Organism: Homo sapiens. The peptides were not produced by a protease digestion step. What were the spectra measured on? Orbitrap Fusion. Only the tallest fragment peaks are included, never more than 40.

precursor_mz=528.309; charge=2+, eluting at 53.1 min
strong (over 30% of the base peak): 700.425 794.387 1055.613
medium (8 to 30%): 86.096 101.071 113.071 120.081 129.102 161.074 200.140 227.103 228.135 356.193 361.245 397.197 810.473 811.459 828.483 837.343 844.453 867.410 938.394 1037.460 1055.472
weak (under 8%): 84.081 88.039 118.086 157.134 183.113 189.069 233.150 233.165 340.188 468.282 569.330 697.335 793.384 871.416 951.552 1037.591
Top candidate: NLQPEIKTI, 98%
Modifications: none; Calculated monoisotopic mass: 1054.6023 Da; Matched intensity: 53%; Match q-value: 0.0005; Protein: Cytochrome c oxidase assembly protein COX18, mitochondrial (COX18, Q8N8Q8); Protein's organism: Homo sapiens; Observed mass: 1054.603 Da; Residues whose order the peaks leave open: N1-L2, P4-I6, T8-I9
Interpreted peaks: immonium K-NH3 (84.081), immonium L/I (86.096), immonium Q (101.071), a2 (200.140), b2 (228.135), y2 (233.150), int(PEI) (340.188), b3 (356.193), y3 (361.245), int(PEIK) (468.282), int(PEIKT) (569.330), y6 (700.425), y7-H2O (810.473), y7-NH3 (811.459), y7 (828.483), p (1055.613)